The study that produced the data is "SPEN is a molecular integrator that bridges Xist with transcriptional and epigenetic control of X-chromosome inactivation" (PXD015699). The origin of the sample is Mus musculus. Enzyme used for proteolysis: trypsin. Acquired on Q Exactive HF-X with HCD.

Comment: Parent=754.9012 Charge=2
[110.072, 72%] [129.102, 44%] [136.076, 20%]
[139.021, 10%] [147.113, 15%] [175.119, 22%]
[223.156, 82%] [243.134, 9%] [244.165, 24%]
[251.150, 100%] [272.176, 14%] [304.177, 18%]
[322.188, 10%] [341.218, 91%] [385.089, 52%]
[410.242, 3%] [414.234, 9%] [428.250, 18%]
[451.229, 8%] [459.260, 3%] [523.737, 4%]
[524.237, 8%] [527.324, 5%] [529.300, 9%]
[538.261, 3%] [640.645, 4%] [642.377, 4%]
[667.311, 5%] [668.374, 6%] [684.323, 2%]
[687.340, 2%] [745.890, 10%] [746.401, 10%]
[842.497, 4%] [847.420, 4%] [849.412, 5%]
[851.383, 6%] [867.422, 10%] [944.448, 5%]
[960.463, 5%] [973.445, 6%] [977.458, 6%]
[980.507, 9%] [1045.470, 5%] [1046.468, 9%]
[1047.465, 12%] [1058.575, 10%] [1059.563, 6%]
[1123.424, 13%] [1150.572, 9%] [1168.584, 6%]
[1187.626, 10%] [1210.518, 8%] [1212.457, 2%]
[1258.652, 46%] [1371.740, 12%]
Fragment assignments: imm(H) at 110.072 | y1-H2O at 129.102 | y1 at 147.113 | a2 at 223.156 | y2 at 244.165 | b2 at 251.150 | b3-H2O at 304.177 | b3 at 322.188 | y3 at 341.218 | y4-H2O at 410.242 | y4 at 428.250 | b4 at 451.229 | y5 at 529.300 | b5 at 538.261 | y6 at 642.377 | b6 at 667.311 | parent-H2O²⁺ at 745.890 | y8 at 842.497 | b8-H2O at 849.412 | b8 at 867.422 | b9 at 980.507 | y10 at 1058.575 | b11-H2O at 1150.572 | b11 at 1168.584 | y11 at 1187.626 | y12 at 1258.652 | y13 at 1371.740
Sequences that fit:
1. HLAESESLLTSPPK: almost certain, 99%
Elemental formula: C66H109N17O23 | Monoisotopic mass: 1507.7882 Da | Share of listed intensity explained: 70% | Bonds covered: 12 of 13 | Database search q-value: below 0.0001 | Protein: E3 ubiquitin-protein ligase TRIP12 (Trip12, G5E870) | Protein positions: 965-978 | Organism: Mus musculus